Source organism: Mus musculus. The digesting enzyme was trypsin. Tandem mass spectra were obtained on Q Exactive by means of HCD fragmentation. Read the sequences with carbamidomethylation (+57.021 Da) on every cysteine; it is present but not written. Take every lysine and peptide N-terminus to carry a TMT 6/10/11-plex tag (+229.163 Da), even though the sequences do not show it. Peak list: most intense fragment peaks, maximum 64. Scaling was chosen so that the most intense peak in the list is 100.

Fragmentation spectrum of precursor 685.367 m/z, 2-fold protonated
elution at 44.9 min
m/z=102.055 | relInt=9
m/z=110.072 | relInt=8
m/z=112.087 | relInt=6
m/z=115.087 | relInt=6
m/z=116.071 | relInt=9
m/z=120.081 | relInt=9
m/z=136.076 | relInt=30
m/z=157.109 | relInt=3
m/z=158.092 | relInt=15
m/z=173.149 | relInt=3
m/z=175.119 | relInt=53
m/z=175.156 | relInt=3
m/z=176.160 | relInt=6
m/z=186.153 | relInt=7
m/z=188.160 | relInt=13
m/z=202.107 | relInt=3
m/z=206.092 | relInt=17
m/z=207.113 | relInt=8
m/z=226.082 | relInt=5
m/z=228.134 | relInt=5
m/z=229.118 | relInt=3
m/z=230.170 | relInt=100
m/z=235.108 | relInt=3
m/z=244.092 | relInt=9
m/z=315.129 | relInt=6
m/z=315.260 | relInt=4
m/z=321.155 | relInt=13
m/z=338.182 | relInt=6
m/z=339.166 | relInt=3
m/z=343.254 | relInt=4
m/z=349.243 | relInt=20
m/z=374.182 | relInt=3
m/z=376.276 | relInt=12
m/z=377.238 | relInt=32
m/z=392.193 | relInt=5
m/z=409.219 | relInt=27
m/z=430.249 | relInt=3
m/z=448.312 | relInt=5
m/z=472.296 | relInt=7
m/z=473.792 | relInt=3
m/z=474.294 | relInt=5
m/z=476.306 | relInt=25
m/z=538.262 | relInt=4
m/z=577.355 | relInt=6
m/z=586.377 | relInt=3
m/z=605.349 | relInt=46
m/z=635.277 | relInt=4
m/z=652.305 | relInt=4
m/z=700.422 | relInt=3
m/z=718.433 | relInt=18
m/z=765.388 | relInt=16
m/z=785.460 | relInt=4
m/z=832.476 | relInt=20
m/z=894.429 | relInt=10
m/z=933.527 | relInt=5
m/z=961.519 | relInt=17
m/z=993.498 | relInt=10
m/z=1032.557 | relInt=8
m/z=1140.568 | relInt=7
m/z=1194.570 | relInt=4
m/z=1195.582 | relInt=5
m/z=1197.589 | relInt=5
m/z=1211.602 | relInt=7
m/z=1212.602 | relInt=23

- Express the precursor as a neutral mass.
  1368.719 Da [(m/z − 1.00728) × 2].

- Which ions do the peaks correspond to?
  - 175.12: y1
- 338.18: y2
- 409.22: y3
- 538.26: y4
- 652.31: y5
- 765.39: y6
- 894.43: y7
- 993.50: y8
- 377.24: b1
- 476.31: b2
- 605.35: b3
- 718.43: b4
- 832.48: b5
- 961.52: b6
- 1032.56: b7
- 157.11: y1-H2O
- 158.09: y1-NH3
- 321.16: y2-NH3
- 392.19: y3-NH3
- 635.28: y5-NH3
- 700.42: b4-H2O
- 349.24: a1
- 448.31: a2
- 577.36: a3
- 933.53: a6
- 207.11: int. AY-CO
- 226.08: int. NE-H2O
- 228.13: int. LN
- 229.12: int. VE
- 235.11: int. AY
- 244.09: int. NE
- 315.13: int. NEA
- 102.06: imm(E)
- 112.09: imm(R-NH3)
- 120.08: imm(F)
- 136.08: imm(Y)
- 230.17: intact tag

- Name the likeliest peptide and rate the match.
  1) FVELNEAYR, probability 0.99

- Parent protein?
  DnaJ homolog subfamily C member 4 (Dnajc4, Q9D844), residues 79 to 87.